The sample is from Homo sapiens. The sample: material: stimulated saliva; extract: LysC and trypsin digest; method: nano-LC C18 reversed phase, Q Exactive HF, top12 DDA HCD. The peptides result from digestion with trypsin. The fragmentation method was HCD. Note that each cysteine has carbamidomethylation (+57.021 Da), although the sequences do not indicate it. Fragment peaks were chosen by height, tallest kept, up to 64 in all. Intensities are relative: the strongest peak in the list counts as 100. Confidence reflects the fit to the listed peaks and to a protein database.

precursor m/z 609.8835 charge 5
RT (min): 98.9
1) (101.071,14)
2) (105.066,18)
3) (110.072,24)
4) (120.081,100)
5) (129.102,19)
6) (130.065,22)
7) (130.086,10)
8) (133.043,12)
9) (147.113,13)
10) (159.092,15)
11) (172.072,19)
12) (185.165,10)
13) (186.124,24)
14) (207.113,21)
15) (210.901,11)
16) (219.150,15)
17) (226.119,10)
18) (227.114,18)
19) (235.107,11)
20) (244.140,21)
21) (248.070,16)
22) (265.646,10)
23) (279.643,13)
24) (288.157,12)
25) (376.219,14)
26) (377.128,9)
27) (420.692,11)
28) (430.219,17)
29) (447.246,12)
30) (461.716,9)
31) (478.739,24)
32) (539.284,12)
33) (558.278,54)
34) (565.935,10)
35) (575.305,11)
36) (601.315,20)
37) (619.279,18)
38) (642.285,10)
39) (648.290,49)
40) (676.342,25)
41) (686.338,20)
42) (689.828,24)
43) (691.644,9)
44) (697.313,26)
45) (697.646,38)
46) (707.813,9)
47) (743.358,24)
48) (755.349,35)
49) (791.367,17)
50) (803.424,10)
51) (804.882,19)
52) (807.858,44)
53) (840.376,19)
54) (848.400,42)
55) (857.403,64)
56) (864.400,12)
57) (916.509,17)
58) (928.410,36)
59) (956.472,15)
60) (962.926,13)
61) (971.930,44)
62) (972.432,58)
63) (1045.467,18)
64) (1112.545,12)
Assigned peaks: 101.071 [imm Q], 110.072 [imm H], 120.081 [imm F], 129.102 [y1-H2O], 130.086 [y1-NH3], 133.043 [imm C(cam)], 147.113 [y1], 159.092 [imm W], 172.072 [int(GN)], 207.113 [int(FS-CO)], 226.119 [y5(3+)], 227.114 [b2-NH3], 235.107 [int(FS)], 244.140 [b2], 248.070 [int(SC)], 279.643 [b4(2+)], 376.219 [y3], 420.692 [b7-NH3(2+)], 430.219 [b3], 478.739 [b8(2+)], 539.284 [y4], 558.278 [b4], 565.935 [y14(3+)], 619.279 [y15(3+)], 648.290 [y16(3+)], 676.342 [y5], 686.338 [b5], 689.828 [y11(2+)], 697.313 [y17(3+)], 697.646 [y17(3+) 13C], 743.358 [b6], 755.349 [y12(2+)], 791.367 [y6], 804.882 [y13(2+)], 840.376 [b7-NH3], 848.400 [y14(2+)], 857.403 [b7], 956.472 [b8], 962.926 [y16-H2O(2+)], 971.930 [y16(2+)], 972.432 [y16(2+) 13C], 1045.467 [y17(2+)], 1112.545 [y9]
Proposed sequence: SRWQQGNVFSCSVMHEALHN(+0.98)HYTQK
Confidence in the match: high
Chemical formula: C131H193N41O40S2; Error: +1.4 ppm